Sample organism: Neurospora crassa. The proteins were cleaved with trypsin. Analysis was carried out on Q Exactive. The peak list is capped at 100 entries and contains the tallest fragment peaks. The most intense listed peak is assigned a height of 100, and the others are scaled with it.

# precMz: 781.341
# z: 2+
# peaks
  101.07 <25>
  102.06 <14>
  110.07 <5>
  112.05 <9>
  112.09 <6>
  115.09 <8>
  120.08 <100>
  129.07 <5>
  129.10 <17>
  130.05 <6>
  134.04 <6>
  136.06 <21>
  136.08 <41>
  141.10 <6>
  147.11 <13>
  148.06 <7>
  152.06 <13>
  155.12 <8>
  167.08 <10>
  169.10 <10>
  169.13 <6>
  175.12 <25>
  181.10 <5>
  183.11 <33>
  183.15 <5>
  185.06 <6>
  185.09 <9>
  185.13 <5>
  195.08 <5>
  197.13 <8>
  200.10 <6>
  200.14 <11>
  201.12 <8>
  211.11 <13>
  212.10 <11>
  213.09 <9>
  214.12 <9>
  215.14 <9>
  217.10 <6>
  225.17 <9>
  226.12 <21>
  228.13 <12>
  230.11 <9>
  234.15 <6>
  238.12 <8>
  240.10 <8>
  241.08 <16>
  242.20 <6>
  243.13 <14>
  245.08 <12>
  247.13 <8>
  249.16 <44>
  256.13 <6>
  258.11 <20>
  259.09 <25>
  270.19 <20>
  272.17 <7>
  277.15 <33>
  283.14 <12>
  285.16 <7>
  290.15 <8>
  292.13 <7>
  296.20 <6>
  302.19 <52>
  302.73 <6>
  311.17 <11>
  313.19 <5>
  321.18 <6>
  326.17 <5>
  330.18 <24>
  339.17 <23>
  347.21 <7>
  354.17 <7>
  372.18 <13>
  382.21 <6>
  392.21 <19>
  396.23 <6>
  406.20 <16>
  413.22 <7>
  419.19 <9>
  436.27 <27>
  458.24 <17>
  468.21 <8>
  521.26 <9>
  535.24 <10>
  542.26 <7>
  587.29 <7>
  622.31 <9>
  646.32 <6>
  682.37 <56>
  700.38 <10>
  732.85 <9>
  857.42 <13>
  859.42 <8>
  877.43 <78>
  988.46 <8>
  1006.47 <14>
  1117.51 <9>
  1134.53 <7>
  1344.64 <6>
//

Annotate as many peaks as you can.
147.11 [y1+ +K] | 234.15 [y2+ +S] | 321.18 [y3+ +S] | 392.21 [y4+ +A] | 521.26 [y5+ +E] | 622.31 [y6+ +T] | 877.43 [y9+ +PSA] | 1006.47 [y10+ +E] | 1134.53 [y11+ +Q] | 129.10 [y1-H2O+] | 859.42 [y9-H2O+] | 988.46 [y10-H2O+] | 1117.51 [y11-NH3+] | 217.10 [b2-H3PO4+] | 330.18 [b3-H3PO4+] | 458.24 [b4-H3PO4+] | 587.29 [b5-H3PO4+] | 238.12 [int. PSA-H2O] | 256.13 [int. PSA] | 101.07 [Imm-Q] | 102.06 [Imm-E] | 120.08 [Imm-F]

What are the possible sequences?
FS[Phospho]IQEPSATEASSK
ID confidence: very strong
Could also be: none found

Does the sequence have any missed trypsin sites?
No missed sites.

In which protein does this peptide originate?
Aminotransferase (NCU03500, F5HES1), residues 32 to 45.

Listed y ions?
y1, y2, y3, y4, y5, y6, y9, y10 and y11.